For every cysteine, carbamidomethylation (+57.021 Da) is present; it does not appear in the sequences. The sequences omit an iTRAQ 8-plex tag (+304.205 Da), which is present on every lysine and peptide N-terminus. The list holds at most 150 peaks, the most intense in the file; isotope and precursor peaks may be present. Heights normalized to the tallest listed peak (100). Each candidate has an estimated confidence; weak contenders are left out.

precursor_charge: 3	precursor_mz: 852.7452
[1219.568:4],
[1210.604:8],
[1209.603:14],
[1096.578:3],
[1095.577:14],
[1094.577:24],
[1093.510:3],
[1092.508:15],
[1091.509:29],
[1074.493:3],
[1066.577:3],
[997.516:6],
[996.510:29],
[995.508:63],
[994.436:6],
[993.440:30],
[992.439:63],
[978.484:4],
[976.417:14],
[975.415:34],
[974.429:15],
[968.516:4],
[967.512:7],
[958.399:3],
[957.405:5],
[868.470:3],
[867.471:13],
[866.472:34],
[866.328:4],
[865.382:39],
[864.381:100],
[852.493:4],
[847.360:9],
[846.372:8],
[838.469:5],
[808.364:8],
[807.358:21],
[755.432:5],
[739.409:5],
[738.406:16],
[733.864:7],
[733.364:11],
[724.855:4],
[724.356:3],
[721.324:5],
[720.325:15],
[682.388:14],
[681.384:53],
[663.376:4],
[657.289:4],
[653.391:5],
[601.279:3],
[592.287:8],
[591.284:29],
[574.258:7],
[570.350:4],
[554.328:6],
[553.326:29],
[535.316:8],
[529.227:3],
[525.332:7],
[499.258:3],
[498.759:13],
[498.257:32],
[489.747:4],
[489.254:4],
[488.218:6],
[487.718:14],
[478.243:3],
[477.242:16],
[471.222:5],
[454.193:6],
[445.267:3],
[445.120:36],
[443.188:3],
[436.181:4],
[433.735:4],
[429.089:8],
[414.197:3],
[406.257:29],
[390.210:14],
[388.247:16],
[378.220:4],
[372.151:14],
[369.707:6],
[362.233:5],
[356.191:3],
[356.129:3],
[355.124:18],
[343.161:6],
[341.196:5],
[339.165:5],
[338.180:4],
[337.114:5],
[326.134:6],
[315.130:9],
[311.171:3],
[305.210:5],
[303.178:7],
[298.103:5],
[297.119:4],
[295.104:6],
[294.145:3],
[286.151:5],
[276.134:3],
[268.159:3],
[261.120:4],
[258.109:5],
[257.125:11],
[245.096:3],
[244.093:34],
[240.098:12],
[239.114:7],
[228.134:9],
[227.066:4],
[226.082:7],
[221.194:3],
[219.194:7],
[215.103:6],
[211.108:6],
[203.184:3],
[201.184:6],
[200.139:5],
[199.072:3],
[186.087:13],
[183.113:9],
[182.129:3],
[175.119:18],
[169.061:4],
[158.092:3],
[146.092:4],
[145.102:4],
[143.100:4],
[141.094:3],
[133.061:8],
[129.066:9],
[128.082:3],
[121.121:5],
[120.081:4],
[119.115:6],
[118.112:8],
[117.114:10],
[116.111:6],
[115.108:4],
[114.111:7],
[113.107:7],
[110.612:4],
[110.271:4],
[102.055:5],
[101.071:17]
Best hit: TFQGQEVDQQVQGSENSSQR
ID confidence: almost certain
Formula: C97[13C]7H166N33[15N]O41; Precursor error: -0.7 ppm; Intensity explained: 76%; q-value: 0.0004; Precursor neutral mass: 2555.214 Da
Labelled peaks:
mz,ion
101.071,imm(Q)
102.055,imm(E)
113.107,reporter ion
114.111,reporter ion
115.108,reporter ion
116.111,reporter ion
117.114,reporter ion
118.112,reporter ion
119.115,reporter ion
121.121,reporter ion
158.092,y1-NH3
175.119,y1
186.087,int(QG)
200.139,int(QV-CO)
215.103,int(VD)
228.134,int(QV)
240.098,int(QE-H2O)
244.093,int(DQ)
245.096,int(DQ) 13C
257.125,int(QQ)
258.109,int(QE)
276.134,int(FQ)
286.151,y2-NH3
297.119,int(GQE-H2O)
303.178,y2
305.210,cleaved tag
315.130,int(GQE)
343.161,int(VDQ)
356.191,int(QQV)
372.151,int(DQQ)
390.210,y3
406.257,b1
414.197,int(GQEV)
443.188,int(QGQE)
471.222,int(VDQQ)
477.242,y4
478.243,y4 13C
487.718,y9-H2O++
488.218,y9-H2O++ 13C
525.332,a2
535.316,b2-H2O
553.326,b2
554.328,b2 13C
574.258,y5-NH3
591.284,y5
592.287,y5 13C
601.279,y11-H2O++
653.391,a3
663.376,b3-H2O
681.384,b3
682.388,b3 13C
720.325,y6
721.324,y6 13C
738.406,b4
739.409,b4 13C
807.358,y7
808.364,y7 13C
838.469,a5
846.372,y8-H2O
847.360,y8-NH3
864.381,y8
865.382,y8 13C
866.472,b5
867.471,b5 13C
868.470,b5 13C2
967.512,a6
968.516,a6 13C
974.429,y9-H2O
975.415,y9-NH3
976.417,y9-NH3 13C
978.484,b6-NH3
992.439,y9
993.440,y9 13C
994.436,y9 13C2
995.508,b6
996.510,b6 13C
997.516,b6 13C2
1066.577,a7
1091.509,y10
1092.508,y10 13C
1093.510,y10 13C2
1094.577,b7
1095.577,b7 13C
1096.578,b7 13C2
1209.603,b8
1210.604,b8 13C
1219.568,y11

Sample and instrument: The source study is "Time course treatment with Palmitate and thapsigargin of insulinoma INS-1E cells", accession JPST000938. The biological source of the sample is Rattus rattus. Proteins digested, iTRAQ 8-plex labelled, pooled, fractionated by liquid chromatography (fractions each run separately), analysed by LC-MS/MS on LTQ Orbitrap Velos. Conditions of this sample: material: INS-1E insulinoma cells; strain: INS-1E. Proteins were digested with trypsin. Acquisition: HCD on LTQ Orbitrap Velos.